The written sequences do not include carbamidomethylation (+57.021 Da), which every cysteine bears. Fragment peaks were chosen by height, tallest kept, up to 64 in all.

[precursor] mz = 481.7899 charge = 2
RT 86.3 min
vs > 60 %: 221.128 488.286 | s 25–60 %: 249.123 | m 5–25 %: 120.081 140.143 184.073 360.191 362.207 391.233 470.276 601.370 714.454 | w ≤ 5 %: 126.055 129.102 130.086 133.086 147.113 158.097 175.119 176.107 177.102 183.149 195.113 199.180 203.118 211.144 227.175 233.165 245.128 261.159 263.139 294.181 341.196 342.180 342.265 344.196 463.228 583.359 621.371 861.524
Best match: TFLLPPFK
Estimated confidence: near certain
Modified residues: none; Molecular formula: C50H75N9O10; Share of listed intensity explained: 85%; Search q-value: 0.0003; From protein: Predicted regulator of rRNA gene transcription (MYB-binding protein) (A0A0F7SIG4); Observed mass: 961.565 Da; Order not shown by the fragments: none
Fragment ions: 488.286 (y4), 221.128 (a2), 249.123 (b2), 714.454 (y6), 601.370 (y5), 120.081 (imm F), 391.233 (y3), 362.207 (b3), 470.276 (y4-H2O), 233.165 (internal-FL-CO), 342.180 (internal-PPF), 261.159 (internal-FL), 199.180 (internal-LL-CO), 227.175 (internal-LL), 294.181 (y2), 147.113 (y1), 211.144 (internal-LP), 183.149 (internal-LP-CO), 129.102 (y1-H2O), 245.128 (internal-PF), 195.113 (internal-PP), 861.524 (y7), 344.196 (b3-H2O), 130.086 (y1-NH3)

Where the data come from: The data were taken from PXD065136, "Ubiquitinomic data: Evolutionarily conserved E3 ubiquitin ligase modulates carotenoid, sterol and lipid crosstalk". The specimen is from Phaffia rhodozyma. Experimental condition: strain: CBS 6938; material: cells; time: 12 h culture; extract: K-ε-GG ubiquitin remnant peptide enrichment. The sample was digested using trypsin. Fragmentation: HCD; instrument: Q Exactive HF-X.